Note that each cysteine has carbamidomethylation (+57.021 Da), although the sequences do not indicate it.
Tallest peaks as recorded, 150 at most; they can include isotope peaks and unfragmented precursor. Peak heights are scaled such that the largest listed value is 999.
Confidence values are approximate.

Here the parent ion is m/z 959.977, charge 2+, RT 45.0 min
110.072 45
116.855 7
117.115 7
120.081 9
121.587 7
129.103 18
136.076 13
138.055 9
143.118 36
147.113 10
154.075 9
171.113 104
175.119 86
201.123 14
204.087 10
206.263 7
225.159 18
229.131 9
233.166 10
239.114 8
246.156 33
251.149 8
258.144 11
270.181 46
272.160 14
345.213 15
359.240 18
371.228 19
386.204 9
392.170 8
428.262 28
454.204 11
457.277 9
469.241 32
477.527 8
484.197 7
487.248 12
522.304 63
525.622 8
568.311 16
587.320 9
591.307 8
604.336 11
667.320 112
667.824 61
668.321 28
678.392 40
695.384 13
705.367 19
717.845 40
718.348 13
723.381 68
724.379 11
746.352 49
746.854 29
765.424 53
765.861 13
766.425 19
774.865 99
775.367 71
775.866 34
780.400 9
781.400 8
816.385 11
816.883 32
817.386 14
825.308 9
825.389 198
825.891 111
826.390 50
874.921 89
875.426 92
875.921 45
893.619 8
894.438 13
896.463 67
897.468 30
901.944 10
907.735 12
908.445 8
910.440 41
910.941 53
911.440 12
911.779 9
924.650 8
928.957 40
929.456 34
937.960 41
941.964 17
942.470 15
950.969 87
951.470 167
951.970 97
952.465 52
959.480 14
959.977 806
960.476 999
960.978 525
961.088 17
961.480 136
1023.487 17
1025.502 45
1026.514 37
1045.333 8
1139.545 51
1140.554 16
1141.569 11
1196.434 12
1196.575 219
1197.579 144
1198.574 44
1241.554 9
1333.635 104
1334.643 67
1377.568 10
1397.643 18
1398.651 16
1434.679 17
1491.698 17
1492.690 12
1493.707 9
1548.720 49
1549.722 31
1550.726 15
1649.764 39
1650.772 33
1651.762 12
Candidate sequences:
- VAVTGGTHGNEMSGVYLAR: 99%
Modifications: none
Molecular formula: C81H131N25O27S
Intensity explained: 91%
Bond coverage: 17 of 18
Peak annotations: 175.119 -> y1 | 246.156 -> y2 | 359.240 -> y3 | 522.304 -> y4 | 678.392 -> y6 | 765.424 -> y7 | 896.463 -> y8 | 1025.502 -> y9 | 1139.545 -> y10 | 1196.575 -> y11 | 1333.635 -> y12 | 667.320 -> y12++ | 1434.679 -> y13 | 717.845 -> y13++ | 1491.698 -> y14 | 746.352 -> y14++ | 1548.720 -> y15 | 774.865 -> y15++ | 1649.764 -> y16 | 825.389 -> y16++ | 874.921 -> y17++ | 910.440 -> y18++ | 171.113 -> b2 | 270.181 -> b3 | 371.228 -> b4 | 723.381 -> b8 | 780.400 -> b9 | 894.438 -> b10 | 1023.487 -> b11 | 1241.554 -> b13 | 1397.643 -> b15 | 229.131 -> y2-NH3 | 765.861 -> y15-H2O++ | 816.385 -> y16-H2O++ | 816.883 -> y16-NH3++ | 568.311 -> b7-H2O | 705.367 -> b8-H2O | 143.118 -> a2 | 695.384 -> a8 | 950.969 -> prec-H2O++ | 951.470 -> prec-NH3++ | 959.977 -> prec++ | 201.123 -> int VT | 239.114 -> int TH | 258.144 -> int VTG | 272.160 -> int AVT | 110.072 -> imm H | 136.076 -> imm Y | 667.824 -> y12++ 13C | 668.321 -> y12++ 13C2 | 718.348 -> y13++ 13C | 724.379 -> b8 13C | 746.854 -> y14++ 13C | 766.425 -> y7 13C | 775.367 -> y15++ 13C | 775.866 -> y15++ 13C2 | 781.400 -> b9 13C | 817.386 -> y16-NH3++ 13C | 825.891 -> y16++ 13C | 826.390 -> y16++ 13C2 | 875.426 -> y17++ 13C | 875.921 -> y17++ 13C2 | 897.468 -> y8 13C | 910.941 -> y18++ 13C | 911.440 -> y18++ 13C2 | 951.970 -> prec-NH3++ 13C | 952.465 -> prec-NH3++ 13C2 | 960.476 -> prec++ 13C | 960.978 -> prec++ 13C2 | 961.480 -> prec++ 13C3 | 1026.514 -> y9 13C | 1140.554 -> y10 13C | 1197.579 -> y11 13C | 1198.574 -> y11 13C2 | 1334.643 -> y12 13C | 1398.651 -> b15 13C | 1492.690 -> y14 13C | 1549.722 -> y15 13C | 1550.726 -> y15 13C2 | 1650.772 -> y16 13C | 1651.762 -> y16 13C2

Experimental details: Taxon: Homo sapiens. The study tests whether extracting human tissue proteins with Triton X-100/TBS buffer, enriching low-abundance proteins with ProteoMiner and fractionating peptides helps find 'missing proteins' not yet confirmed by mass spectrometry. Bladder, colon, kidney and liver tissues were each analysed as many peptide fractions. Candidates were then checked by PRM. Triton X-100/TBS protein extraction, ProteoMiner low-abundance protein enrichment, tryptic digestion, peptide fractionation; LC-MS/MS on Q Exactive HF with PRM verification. Recorded for this sample: material: kidney tissue; method: LC-MS/MS, Q Exactive HF. Proteins were proteolysed with trypsin. Ions fragmented via HCD.